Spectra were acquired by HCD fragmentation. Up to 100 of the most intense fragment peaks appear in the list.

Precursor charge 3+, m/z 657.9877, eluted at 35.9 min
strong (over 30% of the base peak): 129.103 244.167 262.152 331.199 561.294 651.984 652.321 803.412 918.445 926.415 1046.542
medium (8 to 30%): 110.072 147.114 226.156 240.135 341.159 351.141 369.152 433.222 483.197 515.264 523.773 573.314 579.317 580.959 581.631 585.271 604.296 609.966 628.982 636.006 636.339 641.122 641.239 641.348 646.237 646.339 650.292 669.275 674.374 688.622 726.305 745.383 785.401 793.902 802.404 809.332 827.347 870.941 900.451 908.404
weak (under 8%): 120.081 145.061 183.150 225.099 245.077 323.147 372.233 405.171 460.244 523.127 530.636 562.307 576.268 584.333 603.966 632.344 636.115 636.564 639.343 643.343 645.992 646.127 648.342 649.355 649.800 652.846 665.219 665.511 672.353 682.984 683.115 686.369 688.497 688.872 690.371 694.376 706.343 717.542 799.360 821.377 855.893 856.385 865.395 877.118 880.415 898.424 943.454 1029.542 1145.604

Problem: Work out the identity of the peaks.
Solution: imm H at 110.072 | y1-H2O at 129.103 | b2 at 145.061 | y1 at 147.114 | internal-SH at 225.099 | y2-H2O at 226.156 | y2 at 244.167 | internal-DE at 245.077 | y3 at 331.199 | a4 at 341.159 | b4-H2O at 351.141 | b4 at 369.152 | b8-H2O++ at 405.171 | y4 at 460.244 | b5 at 483.197 | y9-NH3++ at 515.264 | y9++ at 523.773 | y5 at 561.294 | y10++ at 573.314 | b11-H2O++ at 576.268 | y15+++ at 580.959 | b11++ at 585.271 | y16+++ at 609.966 | y12-H2O++ at 643.343 | b12++ at 649.800 | precursor-H2O+++ at 651.984 | precursor-NH3+++ at 652.321 | b6 at 669.275 | y6 at 674.374 | b13++ at 706.343 | b7 at 726.305 | y13++ at 745.383 | y7-H2O at 785.401 | y14-NH3++ at 793.902 | y14++ at 802.404 | y7 at 803.412 | b8-H2O at 809.332 | b15++ at 821.377 | b8 at 827.347 | b16-H2O++ at 855.893 | b16-NH3++ at 856.385 | y15++ at 870.941 | a9 at 898.424 | b9-H2O at 908.404 | y8 at 918.445 | b9 at 926.415 | y9 at 1046.542 | y10 at 1145.604

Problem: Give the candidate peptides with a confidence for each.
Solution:
- SGSHNWGTVKDELTESPK - 0.99